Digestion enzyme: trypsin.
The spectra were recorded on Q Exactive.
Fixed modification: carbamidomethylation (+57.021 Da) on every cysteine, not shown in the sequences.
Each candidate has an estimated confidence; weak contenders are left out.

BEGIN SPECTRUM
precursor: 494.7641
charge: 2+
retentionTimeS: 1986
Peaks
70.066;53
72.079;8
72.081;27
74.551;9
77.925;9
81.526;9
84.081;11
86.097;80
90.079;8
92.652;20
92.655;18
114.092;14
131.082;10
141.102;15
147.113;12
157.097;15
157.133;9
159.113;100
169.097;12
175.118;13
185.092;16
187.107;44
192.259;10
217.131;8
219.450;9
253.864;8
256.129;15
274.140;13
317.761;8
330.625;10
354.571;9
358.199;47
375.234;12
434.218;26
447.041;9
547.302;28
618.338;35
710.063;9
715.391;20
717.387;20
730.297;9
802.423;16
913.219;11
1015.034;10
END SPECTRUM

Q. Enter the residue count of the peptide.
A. Number of residues: 9.

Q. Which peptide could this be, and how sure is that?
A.
1) SVSPALVCR | almost certain, 99%

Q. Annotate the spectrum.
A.
  159.113 a2+
  86.097 Imm-L/I
  70.066 Imm-P
  358.199 y6++
  187.107 b2+
  618.338 y5+
  547.302 y4+
  72.081 Imm-V
  434.218 y3+
  715.391 y6+
  802.423 y7+
  185.092 int(SP)
  256.129 b3-H2O+
  157.097 int(SP-CO)
  175.118 y1+
  274.140 b3+
  169.097 b2-H2O+

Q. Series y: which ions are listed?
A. y1, y3, y4, y5, y6 and y7.